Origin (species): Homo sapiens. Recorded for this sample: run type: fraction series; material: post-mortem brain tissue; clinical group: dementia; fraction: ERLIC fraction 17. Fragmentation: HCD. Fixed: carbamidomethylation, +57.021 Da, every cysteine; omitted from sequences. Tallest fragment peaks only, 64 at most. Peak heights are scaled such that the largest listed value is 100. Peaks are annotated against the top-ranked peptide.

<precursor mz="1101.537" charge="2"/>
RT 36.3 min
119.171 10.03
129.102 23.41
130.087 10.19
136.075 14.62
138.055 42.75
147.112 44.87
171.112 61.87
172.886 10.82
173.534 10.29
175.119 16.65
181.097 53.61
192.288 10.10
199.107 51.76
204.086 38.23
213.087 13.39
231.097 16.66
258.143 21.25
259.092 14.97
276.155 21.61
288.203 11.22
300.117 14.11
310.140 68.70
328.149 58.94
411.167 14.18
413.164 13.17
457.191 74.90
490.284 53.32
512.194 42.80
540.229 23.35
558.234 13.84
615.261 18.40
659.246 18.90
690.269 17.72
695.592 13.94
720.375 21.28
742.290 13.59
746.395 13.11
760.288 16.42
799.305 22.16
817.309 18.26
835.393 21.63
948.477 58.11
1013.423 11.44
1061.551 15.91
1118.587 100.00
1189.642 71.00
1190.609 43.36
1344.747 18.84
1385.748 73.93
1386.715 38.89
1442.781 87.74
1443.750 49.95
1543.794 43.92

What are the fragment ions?
| m/z | ion |
|---|---|
| 147.11 | y1 |
| 276.16 | y2 |
| 490.28 | y4 |
| 720.38 | y6 |
| 835.39 | y7 |
| 948.48 | y8 |
| 1061.55 | y9 |
| 1118.59 | y10 |
| 1189.64 | y11 |
| 1385.75 | y13 |
| 1442.78 | y14 |
| 1543.79 | y15 |
| 300.12 | b3 |
| 659.25 | b6 |
| 760.29 | b7 |
| 817.31 | b8 |
| 1013.42 | b10 |
| 129.10 | y1-H2O |
| 130.09 | y1-NH3 |
| 258.14 | y2-H2O |
| 512.19 | b5-H2O |
| 742.29 | b7-H2O |
| 799.31 | b8-H2O |
| 171.11 | int. VA |
| 181.10 | int. PT-H2O |
| 199.11 | int. PT |
| 213.09 | int. DP |
| 231.10 | int. TE |
| 259.09 | int. EE |
| 310.14 | int. PTE-H2O |
| 328.15 | int. PTE |
| 457.19 | int. PTEE |
| 558.23 | int. PTEET |
| 615.26 | int. PTEETG |

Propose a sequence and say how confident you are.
{"SDPTEETGPVAGILDTETLEK": "confident, 99%"}

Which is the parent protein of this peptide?
Plectin (PLEC, Q15149), residues 4408 to 4428.